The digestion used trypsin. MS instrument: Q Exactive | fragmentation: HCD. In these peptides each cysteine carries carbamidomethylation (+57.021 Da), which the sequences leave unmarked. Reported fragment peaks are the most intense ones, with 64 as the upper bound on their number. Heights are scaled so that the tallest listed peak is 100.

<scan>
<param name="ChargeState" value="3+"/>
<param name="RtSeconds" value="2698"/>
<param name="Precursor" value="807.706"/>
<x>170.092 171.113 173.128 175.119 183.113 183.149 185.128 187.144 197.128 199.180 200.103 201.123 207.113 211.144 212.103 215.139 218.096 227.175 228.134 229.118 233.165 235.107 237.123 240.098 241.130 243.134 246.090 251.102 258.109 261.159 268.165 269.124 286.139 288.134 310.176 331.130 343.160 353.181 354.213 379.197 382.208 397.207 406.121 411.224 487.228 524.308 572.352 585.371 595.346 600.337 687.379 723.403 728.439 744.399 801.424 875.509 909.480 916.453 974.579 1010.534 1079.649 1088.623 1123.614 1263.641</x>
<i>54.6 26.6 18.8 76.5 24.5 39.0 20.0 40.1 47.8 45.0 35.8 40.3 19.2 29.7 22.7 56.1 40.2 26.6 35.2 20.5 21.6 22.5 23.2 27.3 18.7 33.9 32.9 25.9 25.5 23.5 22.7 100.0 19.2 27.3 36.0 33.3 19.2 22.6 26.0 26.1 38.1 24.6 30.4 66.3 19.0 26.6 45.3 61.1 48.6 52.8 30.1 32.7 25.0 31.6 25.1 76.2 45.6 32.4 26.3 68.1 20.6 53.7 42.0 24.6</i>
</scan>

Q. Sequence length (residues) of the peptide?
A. Length: 20 residues.

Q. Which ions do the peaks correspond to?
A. 218.096 (a_2+); 246.090 (b_2+); 269.124 (int PGN); 310.176 (y_2+); 382.208 (int PGNI); 406.121 (b_3+); 411.224 (y_3+); 487.228 (int TWQA); 524.308 (y_4+); 595.346 (y_5+); 723.403 (y_6+); 744.399 (y_13-NH3++); 909.480 (y_7+); 1010.534 (y_8+); 1123.614 (y_9+)

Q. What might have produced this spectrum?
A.
* NMCTSCYPGNILTWQALTYK	99%